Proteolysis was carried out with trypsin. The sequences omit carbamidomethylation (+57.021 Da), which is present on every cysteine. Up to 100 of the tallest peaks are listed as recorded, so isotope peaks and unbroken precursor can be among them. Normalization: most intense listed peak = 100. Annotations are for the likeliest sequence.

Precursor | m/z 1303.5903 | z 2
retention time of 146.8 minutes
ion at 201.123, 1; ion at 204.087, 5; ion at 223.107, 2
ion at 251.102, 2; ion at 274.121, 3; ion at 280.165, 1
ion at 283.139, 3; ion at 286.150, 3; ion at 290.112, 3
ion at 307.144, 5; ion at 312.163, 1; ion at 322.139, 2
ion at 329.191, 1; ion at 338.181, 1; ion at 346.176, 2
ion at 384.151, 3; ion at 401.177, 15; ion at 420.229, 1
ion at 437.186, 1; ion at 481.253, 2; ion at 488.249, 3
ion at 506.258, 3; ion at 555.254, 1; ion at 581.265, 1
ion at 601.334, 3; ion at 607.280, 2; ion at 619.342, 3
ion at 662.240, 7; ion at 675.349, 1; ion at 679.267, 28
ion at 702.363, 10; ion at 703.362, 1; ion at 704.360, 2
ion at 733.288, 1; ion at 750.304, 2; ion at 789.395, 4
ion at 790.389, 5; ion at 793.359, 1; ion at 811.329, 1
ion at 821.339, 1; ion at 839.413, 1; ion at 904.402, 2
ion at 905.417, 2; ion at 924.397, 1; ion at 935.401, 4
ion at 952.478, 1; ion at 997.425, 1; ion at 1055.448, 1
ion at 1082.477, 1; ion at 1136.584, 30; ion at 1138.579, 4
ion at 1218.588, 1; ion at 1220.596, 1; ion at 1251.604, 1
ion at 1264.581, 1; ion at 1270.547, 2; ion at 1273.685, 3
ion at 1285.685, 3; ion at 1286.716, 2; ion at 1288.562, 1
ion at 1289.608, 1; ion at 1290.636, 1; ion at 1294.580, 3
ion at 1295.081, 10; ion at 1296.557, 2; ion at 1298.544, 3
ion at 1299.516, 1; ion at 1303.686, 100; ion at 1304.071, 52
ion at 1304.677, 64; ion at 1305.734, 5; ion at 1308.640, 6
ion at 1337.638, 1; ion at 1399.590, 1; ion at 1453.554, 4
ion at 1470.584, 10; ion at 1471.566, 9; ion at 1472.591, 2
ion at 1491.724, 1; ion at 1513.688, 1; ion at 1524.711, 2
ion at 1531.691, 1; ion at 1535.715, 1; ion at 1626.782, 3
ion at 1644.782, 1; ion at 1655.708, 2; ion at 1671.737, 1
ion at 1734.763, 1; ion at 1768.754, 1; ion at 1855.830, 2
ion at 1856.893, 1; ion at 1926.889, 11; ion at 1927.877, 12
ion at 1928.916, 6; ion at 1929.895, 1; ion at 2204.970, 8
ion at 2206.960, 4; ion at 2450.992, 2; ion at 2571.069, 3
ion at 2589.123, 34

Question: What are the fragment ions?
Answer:
* 675.35 = y6
* 952.48 = y8 +NY
* 1136.58 = y10 +AL
* 1251.60 = y11 +D
* 1308.64 = y12 +G
* 1524.71 = y14 +SE
* 1856.89 = y17 +ANF
* 286.15 = b2 +RE
* 401.18 = b3 +D
* 679.27 = b5 +YD
* 750.30 = b6 +A
* 821.34 = b7 +A
* 935.40 = b8 +N
* 1298.54 = b11 +FSE
* 1470.58 = b13 +GD
* 1768.75 = b16 +ALN
* 1290.64 = y12-H2O
* 384.15 = b3-NH3
* 662.24 = b5-NH3
* 733.29 = b6-NH3
* 1453.55 = b13-NH3
* 1294.58 = p-H2O(2+)
* 1295.08 = p-NH3(2+)

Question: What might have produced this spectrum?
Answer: REDYDAANFSEGDALNYGGWLSR 0.90
Apparently also in the isolation window: YSGLSVDTNDDHLLLACPSINESNASNIDSPGQICK, 3+, precursor 1302.27. Ions: b2 251.10, y2 307.14, y3 420.23, y6 702.36, y7 789.40, y12 1289.61